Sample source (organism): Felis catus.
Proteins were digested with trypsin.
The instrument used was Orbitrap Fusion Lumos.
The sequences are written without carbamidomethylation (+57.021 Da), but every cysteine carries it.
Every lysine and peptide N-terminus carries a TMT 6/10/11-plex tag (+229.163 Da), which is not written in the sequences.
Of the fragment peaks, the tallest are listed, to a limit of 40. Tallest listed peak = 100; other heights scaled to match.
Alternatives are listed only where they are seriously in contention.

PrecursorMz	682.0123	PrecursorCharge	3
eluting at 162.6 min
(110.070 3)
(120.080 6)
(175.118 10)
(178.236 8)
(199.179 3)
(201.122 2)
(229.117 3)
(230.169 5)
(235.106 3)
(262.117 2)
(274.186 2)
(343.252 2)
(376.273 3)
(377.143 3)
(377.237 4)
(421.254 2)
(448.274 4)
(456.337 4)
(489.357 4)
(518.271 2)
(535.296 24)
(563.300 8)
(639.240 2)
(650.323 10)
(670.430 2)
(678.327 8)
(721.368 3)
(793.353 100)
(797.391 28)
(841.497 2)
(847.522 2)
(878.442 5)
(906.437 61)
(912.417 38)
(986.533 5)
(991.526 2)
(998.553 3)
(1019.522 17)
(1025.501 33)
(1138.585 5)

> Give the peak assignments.
F immonium = 120.080, y1 = 175.118, int(DL-CO) = 201.122, int(DL) = 229.117, cleaved tag = 230.169, int(NF) = 262.117, y2 = 274.186, int(FDN) = 377.143, b1 = 377.237, y3 = 421.254, b2 = 448.274, y4-NH3 = 518.271, y4 = 535.296, b3 = 563.300, y5 = 650.323, b4 = 678.327, b5 = 793.353, y6 = 797.391, a6 = 878.442, b6 = 906.437, y7 = 912.417, a7 = 991.526, b7 = 1019.522, y8 = 1025.501, y9 = 1138.585

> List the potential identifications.
FADDDLIIDFDNFVR 99%